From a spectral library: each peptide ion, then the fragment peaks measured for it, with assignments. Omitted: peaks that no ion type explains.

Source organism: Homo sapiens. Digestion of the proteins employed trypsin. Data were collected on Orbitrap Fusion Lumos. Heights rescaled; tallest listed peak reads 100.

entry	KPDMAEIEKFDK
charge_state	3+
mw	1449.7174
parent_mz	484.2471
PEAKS
120.081  33 "imm. F"
129.103  100 "y1-18"
130.087  38 "y1-17"
147.114  54 "y1"
391.201  14 "y3-18"
409.212  22 "y3"
478.573  11 "parent-17^3"
537.302  16 "y4"
648.344  19 "y5-18"
661.819  29 "y11^2"
666.354  18 "y5"
672.304  30 "b6"
779.428  24 "y6"
908.476  13 "y7"
979.510  15 "y8"
Confidence: firm

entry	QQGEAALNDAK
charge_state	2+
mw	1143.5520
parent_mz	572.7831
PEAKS
218.150  26 "y2"
240.098  45 "b2-17"
258.109  24 "int. GEA"
297.119  24 "b3-17"
426.162  29 "b4-17"
447.221  32 "y4"
560.306  41 "y5"
563.781  100 "parent-18^2"
631.341  50 "y6"
702.379  61 "y7"
888.446  71 "y9"
Confidence: firm